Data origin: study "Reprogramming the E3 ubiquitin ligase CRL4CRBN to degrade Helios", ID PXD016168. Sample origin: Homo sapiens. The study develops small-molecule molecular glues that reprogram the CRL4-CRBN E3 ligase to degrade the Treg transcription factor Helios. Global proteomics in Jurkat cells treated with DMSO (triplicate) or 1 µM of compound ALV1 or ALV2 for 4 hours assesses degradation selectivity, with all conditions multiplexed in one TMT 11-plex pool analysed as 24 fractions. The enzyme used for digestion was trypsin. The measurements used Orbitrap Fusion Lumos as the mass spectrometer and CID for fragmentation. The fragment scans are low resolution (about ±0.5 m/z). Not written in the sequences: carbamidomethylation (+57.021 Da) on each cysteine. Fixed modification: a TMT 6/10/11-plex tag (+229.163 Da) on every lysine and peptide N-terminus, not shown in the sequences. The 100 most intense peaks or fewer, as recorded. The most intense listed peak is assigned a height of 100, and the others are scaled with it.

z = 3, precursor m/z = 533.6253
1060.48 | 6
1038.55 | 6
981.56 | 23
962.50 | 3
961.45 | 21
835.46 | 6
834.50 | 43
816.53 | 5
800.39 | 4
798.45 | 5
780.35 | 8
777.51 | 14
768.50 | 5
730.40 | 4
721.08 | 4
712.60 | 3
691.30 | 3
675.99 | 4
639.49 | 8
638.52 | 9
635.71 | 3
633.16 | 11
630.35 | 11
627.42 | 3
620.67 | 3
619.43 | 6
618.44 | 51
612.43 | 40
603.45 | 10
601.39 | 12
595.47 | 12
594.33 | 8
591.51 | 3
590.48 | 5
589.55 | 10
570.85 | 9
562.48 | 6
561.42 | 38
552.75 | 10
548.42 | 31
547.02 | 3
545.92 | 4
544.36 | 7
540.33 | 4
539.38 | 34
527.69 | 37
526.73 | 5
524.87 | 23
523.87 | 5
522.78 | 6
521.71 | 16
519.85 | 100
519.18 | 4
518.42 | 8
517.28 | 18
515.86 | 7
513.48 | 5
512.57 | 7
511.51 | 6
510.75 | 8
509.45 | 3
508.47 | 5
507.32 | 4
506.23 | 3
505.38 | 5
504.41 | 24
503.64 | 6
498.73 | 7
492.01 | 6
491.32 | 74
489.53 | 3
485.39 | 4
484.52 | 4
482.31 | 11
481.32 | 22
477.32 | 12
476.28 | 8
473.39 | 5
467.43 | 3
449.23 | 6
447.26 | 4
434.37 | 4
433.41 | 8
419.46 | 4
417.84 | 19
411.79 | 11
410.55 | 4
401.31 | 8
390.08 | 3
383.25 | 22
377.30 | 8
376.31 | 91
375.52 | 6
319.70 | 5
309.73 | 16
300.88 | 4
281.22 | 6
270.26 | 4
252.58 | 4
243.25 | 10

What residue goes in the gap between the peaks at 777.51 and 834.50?
Gap 56.99: glycine (G), residue mass 57.02.

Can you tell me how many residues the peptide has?
Number of residues: 11.

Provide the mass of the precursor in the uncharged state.
In daltons, 1597.854, from (m/z − 1.00728) × 3.

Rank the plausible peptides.
STPDFGFGGQK [0.99]

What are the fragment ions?
519.85 = b8 2+; 376.31 = y1; 491.32 = b7 2+; 618.44 = y4; 834.50 = b6; 612.43 = b10 2+; 561.42 = y3; 527.69 = precursor-H2O 3+; 539.38 = b9-H2O 2+; 548.42 = b9 2+; 504.41 = y2; 981.56 = b7; 383.25 = y5 2+; 417.84 = b6 2+; 309.73 = y4 2+; 777.51 = b5; 601.39 = y4-NH3; 630.35 = b4; 411.79 = y6 2+; 603.45 = b10-H2O 2+; 377.30 = y1 iso1; 544.36 = y3-NH3; 619.43 = y4 iso1; 562.48 = y3 iso1; 835.46 = b6 iso1; 1038.55 = b8; 505.38 = y2 iso1; 485.39 = y7 2+

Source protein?
Far upstream element-binding protein 2 (KHSRP, Q92945), residues 99 to 109.

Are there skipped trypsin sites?
Missed sites: 0.